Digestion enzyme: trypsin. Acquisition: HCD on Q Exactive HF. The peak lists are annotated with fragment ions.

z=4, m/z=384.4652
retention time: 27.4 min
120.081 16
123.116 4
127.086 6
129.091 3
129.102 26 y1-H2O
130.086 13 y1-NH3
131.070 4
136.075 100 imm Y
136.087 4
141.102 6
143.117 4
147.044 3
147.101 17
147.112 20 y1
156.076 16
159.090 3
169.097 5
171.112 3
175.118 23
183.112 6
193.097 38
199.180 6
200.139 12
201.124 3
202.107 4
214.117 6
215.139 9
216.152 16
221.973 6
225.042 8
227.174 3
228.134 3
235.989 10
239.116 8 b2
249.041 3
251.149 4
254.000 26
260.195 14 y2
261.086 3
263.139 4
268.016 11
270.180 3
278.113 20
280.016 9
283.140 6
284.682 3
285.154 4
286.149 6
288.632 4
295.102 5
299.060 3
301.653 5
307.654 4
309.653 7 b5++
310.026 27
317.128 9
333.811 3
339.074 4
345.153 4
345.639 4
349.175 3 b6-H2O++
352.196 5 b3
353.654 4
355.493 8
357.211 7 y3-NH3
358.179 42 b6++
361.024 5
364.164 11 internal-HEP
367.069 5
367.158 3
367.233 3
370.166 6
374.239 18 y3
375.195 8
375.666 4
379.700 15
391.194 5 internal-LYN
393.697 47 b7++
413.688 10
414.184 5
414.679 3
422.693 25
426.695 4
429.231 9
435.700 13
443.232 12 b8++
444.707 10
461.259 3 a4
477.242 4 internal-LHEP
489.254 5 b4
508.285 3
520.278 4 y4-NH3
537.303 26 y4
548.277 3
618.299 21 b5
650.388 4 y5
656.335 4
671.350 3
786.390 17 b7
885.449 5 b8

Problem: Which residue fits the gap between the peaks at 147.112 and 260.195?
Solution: A residue mass of 113.084, that of leucine or isoleucine (L/I), matches the observed gap of 113.083.

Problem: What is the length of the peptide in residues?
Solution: The peptide is 13 residues long.

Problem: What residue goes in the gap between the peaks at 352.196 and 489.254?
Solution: The step is 137.058; histidine (H) has residue mass 137.059 and matches it.

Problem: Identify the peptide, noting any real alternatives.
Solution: THLHEPAVLYNLK
Assignment confidence: 99%

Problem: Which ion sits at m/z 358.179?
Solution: m/z 358.179 is due to b6++, that is, the first 6 residues (THLHEP), charge 2+.

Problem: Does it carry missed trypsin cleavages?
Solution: Zero missed sites.